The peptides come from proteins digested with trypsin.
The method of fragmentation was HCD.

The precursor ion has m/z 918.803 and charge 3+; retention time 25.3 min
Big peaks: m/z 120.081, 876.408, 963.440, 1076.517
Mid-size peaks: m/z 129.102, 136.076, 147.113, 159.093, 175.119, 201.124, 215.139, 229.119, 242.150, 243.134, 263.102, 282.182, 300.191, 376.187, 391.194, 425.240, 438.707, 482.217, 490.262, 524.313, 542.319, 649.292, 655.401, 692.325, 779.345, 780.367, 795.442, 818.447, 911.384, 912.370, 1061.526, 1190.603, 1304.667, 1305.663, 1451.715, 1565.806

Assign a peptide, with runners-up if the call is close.
VSLLEIYNEELFDLLSPSSDVSER
Est. probability: 0.90
Competing matches: none found

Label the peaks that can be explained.
120.081 F immonium, 136.076 Y immonium, 175.119 y1, 201.124 int SL, 215.139 int LE-CO, 229.119 int DL, 243.134 int LE, 263.102 int FD, 282.182 b3-H2O, 300.191 b3, 376.187 int LFD, 391.194 y3, 438.707 y8++, 482.217 y9++, 490.262 y4, 524.313 b5-H2O, 542.319 b5, 655.401 b6, 692.325 y6, 779.345 y7, 876.408 y8, 963.440 y9, 1076.517 y10, 1190.603 b10, 1451.715 y13

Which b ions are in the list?
b3, b5, b6 and b10.

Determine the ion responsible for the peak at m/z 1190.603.
Peak m/z 1190.603 -> b10: the first 10 residues (VSLLEIYNEE), charge 1+.

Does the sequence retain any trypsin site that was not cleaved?
Zero.

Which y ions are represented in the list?
y1, y3, y4, y6, y7, y8, y9, y10 and y13.